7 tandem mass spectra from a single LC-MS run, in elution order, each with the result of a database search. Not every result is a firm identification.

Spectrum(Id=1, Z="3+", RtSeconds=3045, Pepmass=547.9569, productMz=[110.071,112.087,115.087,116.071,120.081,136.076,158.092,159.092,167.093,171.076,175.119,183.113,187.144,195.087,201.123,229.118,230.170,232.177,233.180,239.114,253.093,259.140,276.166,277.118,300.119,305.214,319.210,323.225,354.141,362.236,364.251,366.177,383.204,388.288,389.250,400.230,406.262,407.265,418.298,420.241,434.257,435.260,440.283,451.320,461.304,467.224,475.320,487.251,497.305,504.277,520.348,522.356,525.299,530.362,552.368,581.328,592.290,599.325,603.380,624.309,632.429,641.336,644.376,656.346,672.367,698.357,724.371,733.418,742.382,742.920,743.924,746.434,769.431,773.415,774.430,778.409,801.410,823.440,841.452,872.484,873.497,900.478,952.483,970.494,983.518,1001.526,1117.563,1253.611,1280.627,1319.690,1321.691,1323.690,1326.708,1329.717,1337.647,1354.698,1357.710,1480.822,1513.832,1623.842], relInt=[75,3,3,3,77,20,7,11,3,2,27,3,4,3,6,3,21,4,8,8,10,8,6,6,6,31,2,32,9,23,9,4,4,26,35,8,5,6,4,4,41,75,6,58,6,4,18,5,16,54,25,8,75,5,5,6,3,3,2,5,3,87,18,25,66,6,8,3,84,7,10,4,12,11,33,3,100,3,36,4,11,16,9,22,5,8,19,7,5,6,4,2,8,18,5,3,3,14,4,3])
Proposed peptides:
1. (+304.21)-GYFEVTHDITR | 0.99
Assignments: 110.071 -> immonium H; 112.087 -> immonium R-NH3; 120.081 -> immonium F; 136.076 -> immonium Y; 158.092 -> y1-NH3; 175.119 -> y1; 183.113 -> internal VT-H2O; 201.123 -> internal VT; 229.118 -> internal EV; 239.114 -> internal TH; 253.093 -> internal HD; 259.140 -> y2-NH3; 276.166 -> y2; 277.118 -> internal FE; 305.214 -> tag ion; 354.141 -> internal THD; 362.236 -> b1; 366.177 -> internal HDI; 389.250 -> y3; 467.224 -> internal EVTH; 487.251 -> y4-NH3; 497.305 -> a2; 504.277 -> y4; 525.299 -> b2; 624.309 -> y5-NH3; 641.336 -> y5; 644.376 -> a3; 672.367 -> b3; 724.371 -> y6-H2O; 742.382 -> y6; 773.415 -> a4; 801.410 -> b4; 823.440 -> y7-H2O; 841.452 -> y7; 872.484 -> a5; 900.478 -> b5; 952.483 -> y8-H2O; 970.494 -> y8; 983.518 -> b6-H2O; 1001.526 -> b6; 1117.563 -> y9; 1253.611 -> b8; 1280.627 -> y10

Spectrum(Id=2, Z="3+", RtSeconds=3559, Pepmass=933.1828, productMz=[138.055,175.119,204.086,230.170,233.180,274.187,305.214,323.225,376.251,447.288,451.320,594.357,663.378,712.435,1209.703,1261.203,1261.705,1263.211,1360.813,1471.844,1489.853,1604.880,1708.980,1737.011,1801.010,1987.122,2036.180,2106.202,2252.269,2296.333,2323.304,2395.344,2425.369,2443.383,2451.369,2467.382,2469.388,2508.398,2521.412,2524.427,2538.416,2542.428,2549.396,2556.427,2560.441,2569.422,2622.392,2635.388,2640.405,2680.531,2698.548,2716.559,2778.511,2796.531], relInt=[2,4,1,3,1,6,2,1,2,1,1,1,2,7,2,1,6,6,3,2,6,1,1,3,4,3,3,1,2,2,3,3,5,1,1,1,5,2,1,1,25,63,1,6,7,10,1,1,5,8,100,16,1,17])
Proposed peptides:
1. (+304.21)-AAFS(+79.97)K(+304.21)DESK(+304.21)EPIVEVR | 0.90
Assignments: 175.119 -> y1; 274.187 -> y2; 305.214 -> tag ion; 376.251 -> b1; 447.288 -> b2; 594.357 -> b3; 663.378 -> b4-H3PO4; 712.435 -> y6; 1360.813 -> y9; 1471.844 -> y10-H2O; 1489.853 -> y10; 1604.880 -> y11; 2106.202 -> y13-H3PO4

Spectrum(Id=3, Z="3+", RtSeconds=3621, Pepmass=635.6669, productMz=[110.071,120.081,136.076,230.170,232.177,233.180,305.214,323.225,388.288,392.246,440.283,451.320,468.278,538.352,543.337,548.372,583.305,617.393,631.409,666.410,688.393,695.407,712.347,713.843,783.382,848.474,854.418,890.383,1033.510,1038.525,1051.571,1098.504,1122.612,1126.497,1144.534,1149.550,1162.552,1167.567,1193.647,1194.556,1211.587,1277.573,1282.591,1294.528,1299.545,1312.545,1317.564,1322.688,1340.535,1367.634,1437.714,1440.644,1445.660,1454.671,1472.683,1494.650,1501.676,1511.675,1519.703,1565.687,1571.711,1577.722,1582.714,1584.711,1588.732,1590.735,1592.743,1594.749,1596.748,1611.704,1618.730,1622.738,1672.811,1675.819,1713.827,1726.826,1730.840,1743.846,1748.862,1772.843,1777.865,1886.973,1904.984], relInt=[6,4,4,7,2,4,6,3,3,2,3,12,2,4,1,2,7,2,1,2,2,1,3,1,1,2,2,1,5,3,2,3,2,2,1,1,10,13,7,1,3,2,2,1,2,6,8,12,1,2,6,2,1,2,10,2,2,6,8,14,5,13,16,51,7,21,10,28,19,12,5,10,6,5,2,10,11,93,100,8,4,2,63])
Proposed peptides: no peptide assigned

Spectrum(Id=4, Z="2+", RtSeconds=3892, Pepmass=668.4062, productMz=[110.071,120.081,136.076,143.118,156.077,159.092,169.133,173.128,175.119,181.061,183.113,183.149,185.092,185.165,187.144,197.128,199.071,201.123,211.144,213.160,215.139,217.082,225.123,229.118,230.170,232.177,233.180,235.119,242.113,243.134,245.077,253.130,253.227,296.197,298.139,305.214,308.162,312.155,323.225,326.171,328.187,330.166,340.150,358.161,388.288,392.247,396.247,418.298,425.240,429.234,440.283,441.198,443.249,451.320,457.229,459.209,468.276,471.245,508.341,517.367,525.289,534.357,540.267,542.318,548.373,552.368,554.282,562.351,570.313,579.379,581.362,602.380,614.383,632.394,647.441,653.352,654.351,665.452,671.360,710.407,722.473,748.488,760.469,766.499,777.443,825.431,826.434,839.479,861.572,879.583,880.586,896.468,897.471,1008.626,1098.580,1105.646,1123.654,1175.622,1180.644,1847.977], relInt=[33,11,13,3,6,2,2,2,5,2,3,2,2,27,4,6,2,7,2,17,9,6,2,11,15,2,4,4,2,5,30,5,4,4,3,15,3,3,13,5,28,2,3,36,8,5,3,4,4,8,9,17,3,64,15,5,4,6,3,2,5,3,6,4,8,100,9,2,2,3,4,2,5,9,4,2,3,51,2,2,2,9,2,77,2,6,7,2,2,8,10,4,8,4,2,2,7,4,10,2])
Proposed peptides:
1. VLDELTLTK(+304.21) | 0.99
Assignments: 185.165 -> a2; 187.144 -> internal LT-CO; 197.128 -> internal LT-H2O; 201.123 -> internal LD-CO; 213.160 -> b2; 215.139 -> internal LT; 217.082 -> internal DE-CO; 225.123 -> internal EL-H2O; 229.118 -> internal LD; 243.134 -> internal EL; 245.077 -> internal DE; 305.214 -> tag ion; 328.187 -> b3; 340.150 -> internal LDE-H2O; 358.161 -> internal LDE; 429.234 -> a4; 451.320 -> y1; 457.229 -> b4; 459.209 -> internal DELT; 471.245 -> internal LDEL; 534.357 -> y2-H2O; 542.318 -> a5; 552.368 -> y2; 570.313 -> b5; 647.441 -> y3-H2O; 653.352 -> b6-H2O; 665.452 -> y3; 671.360 -> b6; 748.488 -> y4-H2O; 766.499 -> y4; 861.572 -> y5-H2O; 879.583 -> y5; 1008.626 -> y6; 1105.646 -> y7-H2O; 1123.654 -> y7

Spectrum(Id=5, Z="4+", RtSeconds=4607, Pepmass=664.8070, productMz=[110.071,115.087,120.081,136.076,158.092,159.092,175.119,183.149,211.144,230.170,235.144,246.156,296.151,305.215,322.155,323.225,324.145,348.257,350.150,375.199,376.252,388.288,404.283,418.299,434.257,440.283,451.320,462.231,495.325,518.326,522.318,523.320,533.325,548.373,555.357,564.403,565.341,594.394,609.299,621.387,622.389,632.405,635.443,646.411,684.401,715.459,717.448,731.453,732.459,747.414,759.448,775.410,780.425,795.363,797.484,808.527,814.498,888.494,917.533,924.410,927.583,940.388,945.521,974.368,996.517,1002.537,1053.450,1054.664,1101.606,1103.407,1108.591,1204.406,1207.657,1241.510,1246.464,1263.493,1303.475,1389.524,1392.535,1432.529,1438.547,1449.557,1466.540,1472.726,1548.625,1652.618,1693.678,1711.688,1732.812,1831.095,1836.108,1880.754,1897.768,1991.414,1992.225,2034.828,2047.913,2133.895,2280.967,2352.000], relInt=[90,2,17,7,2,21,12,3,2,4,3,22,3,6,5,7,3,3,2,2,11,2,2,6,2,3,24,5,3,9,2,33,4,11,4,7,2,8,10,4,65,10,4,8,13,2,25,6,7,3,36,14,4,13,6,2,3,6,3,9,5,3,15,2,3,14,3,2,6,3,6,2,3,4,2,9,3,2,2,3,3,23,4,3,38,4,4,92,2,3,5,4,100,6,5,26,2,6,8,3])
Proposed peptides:
1. (+304.21)-AFVHWYVGEGMEEGEFSEAR with a sodium ion in place of a proton (+21.982 Da); the site is not settled | 0.90
Assignments: 110.071 -> immonium H; 120.081 -> immonium F; 136.076 -> immonium Y; 158.092 -> y1-NH3; 159.092 -> immonium W; 175.119 -> y1; 246.156 -> y2; 296.151 -> y5-H2O(2+); 305.215 -> tag ion; 322.155 -> internal WY-CO; 324.145 -> internal HW; 348.257 -> a1; 350.150 -> internal WY; 375.199 -> y3; 376.252 -> b1; 462.231 -> y4; 495.325 -> a2; 523.320 -> b2; 594.394 -> a3; 609.299 -> y5; 622.389 -> b3; 731.453 -> a4; 759.448 -> b4; 795.363 -> y7; 917.533 -> a5; 924.410 -> y8; 940.388 -> y16-H2O(2+); 945.521 -> b5; 1053.450 -> y9; 1108.591 -> b6; 1207.657 -> b7; 1241.510 -> y11; 1392.535 -> y12; 1432.529 -> y13-NH3; 1449.557 -> y13; 1472.726 -> b10; 1548.625 -> y14; 1693.678 -> y15-H2O; 1711.688 -> y15; 1732.812 -> b12; 1880.754 -> y16-NH3; 1897.768 -> y16; 2034.828 -> y17; 2047.913 -> b15; 2133.895 -> y18; 2280.967 -> y19

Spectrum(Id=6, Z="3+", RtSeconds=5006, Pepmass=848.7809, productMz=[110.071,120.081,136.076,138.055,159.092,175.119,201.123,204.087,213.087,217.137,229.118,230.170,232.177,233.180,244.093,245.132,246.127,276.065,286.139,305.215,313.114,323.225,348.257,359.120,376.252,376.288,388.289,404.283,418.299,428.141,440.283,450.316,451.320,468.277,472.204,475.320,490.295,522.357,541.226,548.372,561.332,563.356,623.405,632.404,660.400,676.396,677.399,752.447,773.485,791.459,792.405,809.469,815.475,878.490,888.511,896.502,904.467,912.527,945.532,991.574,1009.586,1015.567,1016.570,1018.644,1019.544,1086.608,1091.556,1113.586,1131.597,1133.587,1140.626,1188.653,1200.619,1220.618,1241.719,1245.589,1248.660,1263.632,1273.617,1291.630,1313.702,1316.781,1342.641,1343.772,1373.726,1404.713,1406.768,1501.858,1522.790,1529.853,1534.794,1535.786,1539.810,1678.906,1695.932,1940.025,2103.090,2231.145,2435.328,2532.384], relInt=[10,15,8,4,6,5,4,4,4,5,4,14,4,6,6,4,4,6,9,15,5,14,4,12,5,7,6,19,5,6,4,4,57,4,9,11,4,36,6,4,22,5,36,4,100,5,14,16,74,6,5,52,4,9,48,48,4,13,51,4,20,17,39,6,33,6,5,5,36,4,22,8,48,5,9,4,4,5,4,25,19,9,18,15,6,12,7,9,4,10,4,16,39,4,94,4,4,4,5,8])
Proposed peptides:
1. (+304.21)-ANAVLDGADC(+57.02)IMLSGETAK(+304.21) | 0.99
Assignments: 201.123 -> internal LS; 217.137 -> internal IM-CO; 229.118 -> internal LD; 244.093 -> internal DGA; 245.132 -> internal IM; 276.065 -> internal DC(+57.02); 286.139 -> internal LDG; 305.215 -> tag ion; 348.257 -> a1; 359.120 -> internal DGAD; 376.252 -> b1; 451.320 -> y1; 490.295 -> b2; 522.357 -> y2; 561.332 -> b3; 623.405 -> y3; 632.404 -> a4; 660.400 -> b4; 752.447 -> y4; 773.485 -> b5; 791.459 -> y5-H2O; 809.469 -> y5; 878.490 -> y6-H2O; 888.511 -> b6; 896.502 -> y6; 945.532 -> b7; 991.574 -> y7-H2O; 1009.586 -> y7; 1016.570 -> b8; 1113.586 -> b9-H2O; 1131.597 -> b9; 1140.626 -> y8; 1263.632 -> a10; 1273.617 -> b10-H2O; 1291.630 -> b10; 1404.713 -> b11

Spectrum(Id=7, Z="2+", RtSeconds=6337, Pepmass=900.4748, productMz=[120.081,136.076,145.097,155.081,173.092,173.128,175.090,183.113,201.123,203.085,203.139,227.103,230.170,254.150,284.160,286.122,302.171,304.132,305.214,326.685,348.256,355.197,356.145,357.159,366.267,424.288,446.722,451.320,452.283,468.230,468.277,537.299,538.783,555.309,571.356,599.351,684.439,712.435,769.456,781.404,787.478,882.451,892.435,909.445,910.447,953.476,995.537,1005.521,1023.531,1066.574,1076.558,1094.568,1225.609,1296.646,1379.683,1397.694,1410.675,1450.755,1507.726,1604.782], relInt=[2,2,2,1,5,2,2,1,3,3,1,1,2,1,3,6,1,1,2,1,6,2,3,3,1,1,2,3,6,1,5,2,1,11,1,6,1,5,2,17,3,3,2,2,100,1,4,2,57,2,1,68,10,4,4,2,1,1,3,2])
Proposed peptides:
1. (+304.21)-YSPEEIAMATVTAL | 0.99
Assignments: 136.076 -> immonium Y; 145.097 -> internal AT-CO; 155.081 -> internal AT-H2O; 173.092 -> internal AT; 173.128 -> internal TV-CO; 175.090 -> internal AM-CO; 183.113 -> internal TV-H2O; 201.123 -> internal TV; 203.085 -> internal AM; 203.139 -> y2; 227.103 -> internal PE; 284.160 -> internal TVT-H2O; 286.122 -> internal MAT-H2O; 302.171 -> internal TVT; 304.132 -> internal MAT; 305.214 -> tag ion; 356.145 -> internal PEE; 468.277 -> b1; 537.299 -> b2-H2O; 555.309 -> b2; 781.404 -> b4; 882.451 -> a5; 892.435 -> b5-H2O; 910.447 -> b5; 995.537 -> a6; 1005.521 -> b6-H2O; 1023.531 -> b6; 1066.574 -> a7; 1076.558 -> b7-H2O; 1094.568 -> b7; 1225.609 -> b8; 1296.646 -> b9; 1379.683 -> b10-H2O; 1397.694 -> b10

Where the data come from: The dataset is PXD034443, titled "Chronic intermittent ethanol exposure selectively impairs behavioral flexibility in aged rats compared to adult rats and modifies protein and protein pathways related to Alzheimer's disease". The biological source of the sample is Rattus norvegicus. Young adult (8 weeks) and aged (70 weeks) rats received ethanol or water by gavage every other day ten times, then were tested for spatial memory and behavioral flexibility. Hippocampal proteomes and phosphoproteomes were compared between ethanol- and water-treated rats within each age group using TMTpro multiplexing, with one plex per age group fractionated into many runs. Recorded for this sample: material: hippocampus; time: young adult (8 weeks old at start); tmt mix: ethanol gavage and water gavage rats; fraction: 23. The protease used was trypsin. Measured on Q Exactive HF.